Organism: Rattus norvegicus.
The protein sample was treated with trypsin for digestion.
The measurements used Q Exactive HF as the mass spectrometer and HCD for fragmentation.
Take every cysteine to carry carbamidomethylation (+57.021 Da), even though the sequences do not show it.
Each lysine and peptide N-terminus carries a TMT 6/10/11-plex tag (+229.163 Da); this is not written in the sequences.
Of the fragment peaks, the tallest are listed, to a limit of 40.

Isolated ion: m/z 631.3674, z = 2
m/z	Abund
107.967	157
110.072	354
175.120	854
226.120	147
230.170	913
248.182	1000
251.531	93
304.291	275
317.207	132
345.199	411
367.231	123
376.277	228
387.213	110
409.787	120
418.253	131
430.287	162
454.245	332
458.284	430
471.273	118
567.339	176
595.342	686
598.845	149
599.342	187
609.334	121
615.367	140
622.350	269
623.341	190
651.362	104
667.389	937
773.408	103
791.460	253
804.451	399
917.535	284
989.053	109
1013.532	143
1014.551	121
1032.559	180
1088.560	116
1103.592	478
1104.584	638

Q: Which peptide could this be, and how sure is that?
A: {"DLHPVPQAR": "near certain"}

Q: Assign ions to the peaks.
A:
110.072,imm H
175.120,y1
226.120,int. PQ
230.170,intact tag
317.207,a1
345.199,b1
430.287,a2
454.245,y4-NH3
458.284,b2
471.273,y4
595.342,b3
667.389,y6
791.460,b5
804.451,y7
917.535,y8

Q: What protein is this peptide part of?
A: Solute carrier family 38 member 10 (Slc38a10, E9PT23), residues 597 to 605.